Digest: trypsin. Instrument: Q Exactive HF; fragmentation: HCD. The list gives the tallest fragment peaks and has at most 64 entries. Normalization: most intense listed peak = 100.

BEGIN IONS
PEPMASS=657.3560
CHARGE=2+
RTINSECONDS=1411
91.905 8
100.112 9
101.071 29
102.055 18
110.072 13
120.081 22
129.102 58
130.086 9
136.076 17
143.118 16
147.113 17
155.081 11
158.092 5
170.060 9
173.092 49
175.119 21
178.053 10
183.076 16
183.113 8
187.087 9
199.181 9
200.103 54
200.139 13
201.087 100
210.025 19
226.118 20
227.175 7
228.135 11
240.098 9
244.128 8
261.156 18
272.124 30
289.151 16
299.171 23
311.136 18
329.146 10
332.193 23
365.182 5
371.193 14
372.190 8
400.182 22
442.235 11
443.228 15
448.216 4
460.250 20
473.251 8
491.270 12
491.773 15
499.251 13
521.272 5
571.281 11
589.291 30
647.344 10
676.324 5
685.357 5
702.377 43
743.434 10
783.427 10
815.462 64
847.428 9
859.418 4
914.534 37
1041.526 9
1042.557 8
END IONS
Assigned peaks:
201.09	b(2)
815.46	y(7)
129.10	y(1)-H2O
200.10	internal AQ
173.09	a(2)
702.38	y(6)
914.53	y(8)
589.29	y(5)
272.12	b(3)
101.07	imm(Q)
332.19	y(3)
299.17	internal AQV
400.18	b(4)
460.25	y(4)
102.06	imm(E)
261.16	y(2)
311.14	internal EAQ-H2O
147.11	y(1)
183.08	b(2)-H2O
443.23	y(4)-NH3
371.19	internal IEQ
200.14	internal QV-CO
499.25	b(5)
228.14	internal QV
571.28	y(5)-H2O
329.15	internal EAQ
199.18	internal II-CO
130.09	y(1)-NH3
372.19	a(4)
244.13	a(3)
227.18	internal II
685.36	y(6)-NH3
Best hit: AEAQVIIEQANK
Assignment confidence: very strong
Close rivals: none
Modifications: none | Molecular formula: C56H96N16O20 | Calculated monoisotopic mass: 1312.6987 Da | Precursor error: -0.9 ppm | Intensity explained: 70% | Bond coverage: 10 of 11 | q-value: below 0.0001 | Observed mass: 1312.697 Da | Residues the ladder does not order: A1-E2